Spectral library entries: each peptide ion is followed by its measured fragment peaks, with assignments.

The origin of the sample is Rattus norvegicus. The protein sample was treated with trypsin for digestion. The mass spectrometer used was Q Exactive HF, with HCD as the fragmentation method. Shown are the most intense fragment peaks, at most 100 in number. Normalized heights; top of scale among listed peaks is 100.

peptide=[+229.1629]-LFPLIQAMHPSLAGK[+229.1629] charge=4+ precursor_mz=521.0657
101.071 <7>(Q immonium) 104.053 <7>(M immonium)
110.072 <33>(H immonium) 115.087 <5>
120.081 <26>(F immonium) 133.086 <4>
136.076 <9> 167.056 <2>
175.119 <2> 182.080 <6>
183.150 <8>(internal PL-CO) 185.092 <3>(internal PS)
200.103 <4>(internal QA) 211.144 <4>(internal PL)
217.187 <3> 217.212 <5>
230.171 <18>(intact tag) 235.120 <8>(internal HP)
237.169 <2> 241.113 <4>(internal MH-CO)
242.151 <5>(internal IQ) 253.119 <3>
269.106 <8>(internal MH) 294.192 <9>
299.062 <5> 301.060 <6>
313.188 <5>(internal IQA) 315.261 <4>(a1+)
322.133 <3> 329.239 <3>
331.144 <4>(internal QAM) 335.731 <3>
340.145 <13>(internal AMH) 343.255 <22>(b1+)
344.735 <4> 368.140 <2>
376.276 <27>(y1+) 401.256 <4>(y6++)
422.196 <4> 423.181 <10>
433.298 <37>(y2+) 450.193 <4>
451.177 <9> 460.780 <10>(y7-H2O++)
462.331 <3>(a2+) 468.204 <7>(internal QAMH)
469.787 <8>(y7++) 471.312 <2>
473.330 <9> 475.344 <3>
477.324 <16> 489.320 <3>
490.324 <100>(b2+) 504.336 <24>(y3+)
529.356 <7> 530.359 <7>
543.326 <3> 544.334 <4>
553.293 <5> 555.412 <4>
570.826 <9>(y9++) 572.347 <5>
581.287 <4> 587.377 <8>(b3+)
591.416 <4> 600.390 <3>(y4-NH3+)
617.423 <8>(y4+) 618.419 <2>
625.849 <12>(y10-H2O++) 626.344 <24>(y10-NH3++)
634.385 <3> 634.853 <11>(y10++)
642.445 <6> 643.447 <9>
656.428 <7> 657.422 <9>
660.392 <5> 672.468 <17>(a4+)
686.439 <3>(y5-H2O+) 687.461 <5>
688.469 <6> 691.395 <9>(y11++)
699.464 <6> 700.462 <76>(b4+)
704.454 <12>(y5+) 727.493 <5>
741.473 <3> 757.530 <2>
769.906 <4> 770.424 <6>
783.498 <3>(y6-H2O+) 788.462 <6>
800.508 <4> 801.505 <79>(y6+)
812.539 <2> 813.544 <9>(b5+)
870.549 <2> 871.559 <7>
872.556 <10> 938.560 <3>(y7+)
Posterior probability: 0.99